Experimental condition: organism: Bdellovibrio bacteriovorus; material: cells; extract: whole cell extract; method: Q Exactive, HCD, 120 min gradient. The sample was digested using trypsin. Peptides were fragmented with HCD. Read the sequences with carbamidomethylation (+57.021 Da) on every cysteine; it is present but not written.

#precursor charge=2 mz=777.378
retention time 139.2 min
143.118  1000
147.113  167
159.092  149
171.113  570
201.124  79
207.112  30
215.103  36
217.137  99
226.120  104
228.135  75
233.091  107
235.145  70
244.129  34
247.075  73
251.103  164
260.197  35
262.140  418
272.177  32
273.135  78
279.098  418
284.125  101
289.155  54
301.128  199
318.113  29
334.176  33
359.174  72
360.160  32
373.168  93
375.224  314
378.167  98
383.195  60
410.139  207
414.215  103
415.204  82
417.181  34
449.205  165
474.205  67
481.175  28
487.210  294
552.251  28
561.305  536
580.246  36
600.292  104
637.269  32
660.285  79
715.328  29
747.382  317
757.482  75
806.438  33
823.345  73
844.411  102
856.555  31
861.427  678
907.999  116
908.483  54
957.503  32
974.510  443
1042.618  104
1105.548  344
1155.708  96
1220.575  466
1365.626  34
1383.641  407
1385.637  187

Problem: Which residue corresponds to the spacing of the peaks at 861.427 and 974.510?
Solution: The spacing comes out at 113.083. That corresponds to leucine or isoleucine (L/I), residue mass 113.084.

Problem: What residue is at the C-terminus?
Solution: Lysine (K)

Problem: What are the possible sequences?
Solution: AVYDMINWWLDK
Probability correct: 99%
Also possible: none

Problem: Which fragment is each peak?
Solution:
ion	m/z
a2	143.118
y6	861.427
b2	171.113
y4	561.305
y9	1220.575
y7	974.510
y2	262.140
int(YD)	279.098
y10	1383.641
y8	1105.548
y5	747.382
y3	375.224
int(NWW)	487.210
int(YDM)	410.139
int(NW)	301.128
y1	147.113
b4	449.205
int(YD-CO)	251.103
immonium W	159.092
int(INWW)	600.292
int(INW)	414.215
int(VYD)	378.167
int(WW)	373.168
int(NW-CO)	273.135
int(IN)	228.135
int(DM)	247.075
int(MIN)	359.174
int(DMIN)	474.205
b5	580.246
y2-H2O	244.129
y10-H2O	1365.626
b3	334.176
int(DMI)	360.160
a5	552.251

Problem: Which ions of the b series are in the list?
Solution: b2, b3, b4 and b5.